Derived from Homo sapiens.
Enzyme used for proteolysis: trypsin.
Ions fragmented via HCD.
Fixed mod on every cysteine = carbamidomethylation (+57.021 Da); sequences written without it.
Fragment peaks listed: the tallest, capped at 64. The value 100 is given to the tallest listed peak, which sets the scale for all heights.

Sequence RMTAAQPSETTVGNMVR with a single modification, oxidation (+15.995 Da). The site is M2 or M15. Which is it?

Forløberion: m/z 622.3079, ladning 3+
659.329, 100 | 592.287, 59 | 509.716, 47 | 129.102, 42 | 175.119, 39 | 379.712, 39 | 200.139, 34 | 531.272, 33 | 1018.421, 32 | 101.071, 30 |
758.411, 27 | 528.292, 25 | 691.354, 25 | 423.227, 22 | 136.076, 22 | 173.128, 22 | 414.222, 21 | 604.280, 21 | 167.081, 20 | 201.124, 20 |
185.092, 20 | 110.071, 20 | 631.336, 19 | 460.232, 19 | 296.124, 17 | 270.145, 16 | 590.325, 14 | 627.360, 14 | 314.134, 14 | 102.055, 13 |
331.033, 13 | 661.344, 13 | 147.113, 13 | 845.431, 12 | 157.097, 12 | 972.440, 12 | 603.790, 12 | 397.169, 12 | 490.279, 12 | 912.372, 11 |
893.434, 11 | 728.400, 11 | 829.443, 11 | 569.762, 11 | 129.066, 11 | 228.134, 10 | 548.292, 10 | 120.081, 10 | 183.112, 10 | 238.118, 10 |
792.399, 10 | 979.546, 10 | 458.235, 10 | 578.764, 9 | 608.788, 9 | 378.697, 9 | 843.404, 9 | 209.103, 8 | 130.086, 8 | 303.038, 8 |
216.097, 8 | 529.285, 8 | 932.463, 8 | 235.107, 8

The ion evidence from b5 at 531.272, y5 at 592.287 and b6 at 659.329 matches a modified M15 and not a modification on M2. The position is M15, as in RMTAAQPSETTVGNM[Oxidation]VR.

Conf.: very high
Peak labels:
  101.071 Q immonium
  102.055 E immonium
  175.119 y1
  296.124 internal-PSE-H2O
  314.134 internal-PSE
  378.697 b7++
  460.232 b4
  528.292 y5-CH4SO
  531.272 b5
  578.764 b11-H2O++
  592.287 y5
  603.790 y11++
  631.336 a6
  659.329 b6
  691.354 y6
  728.400 y7-CH4SO
  792.399 y7
  843.404 b8
  893.434 y8
  972.440 b9